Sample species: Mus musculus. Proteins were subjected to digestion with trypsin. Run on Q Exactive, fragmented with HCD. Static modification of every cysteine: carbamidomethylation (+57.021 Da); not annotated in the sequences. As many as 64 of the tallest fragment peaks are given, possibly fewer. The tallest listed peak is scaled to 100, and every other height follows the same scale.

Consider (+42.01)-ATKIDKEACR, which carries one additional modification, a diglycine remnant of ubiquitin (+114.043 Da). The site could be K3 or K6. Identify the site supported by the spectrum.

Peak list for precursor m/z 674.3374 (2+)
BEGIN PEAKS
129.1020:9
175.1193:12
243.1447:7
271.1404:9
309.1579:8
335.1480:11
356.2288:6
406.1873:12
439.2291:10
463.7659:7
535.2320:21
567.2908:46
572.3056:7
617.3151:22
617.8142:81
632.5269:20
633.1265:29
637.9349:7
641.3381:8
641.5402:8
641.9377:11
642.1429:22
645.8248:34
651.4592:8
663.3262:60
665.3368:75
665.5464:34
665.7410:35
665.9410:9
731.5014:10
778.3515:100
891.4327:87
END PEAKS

The location is K3: (+42.01)-ATK(+114.04)IDKEACR. Take y5 at 663.3262, y6 at 778.3515 and y7 at 891.4327: this evidence fits K3 and not K6.

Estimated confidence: 99%
Annotation:
- 175.1193: y1
- 335.1480: y2
- 356.2288: int(K(+114.04)I)
- 406.1873: y3
- 439.2291: b3-H2O
- 535.2320: y4
- 567.2908: y8++
- 572.3056: int(TK(+114.04)ID)
- 617.8142: y9++
- 663.3262: y5
- 665.3368: precursor-H2O++
- 778.3515: y6
- 891.4327: y7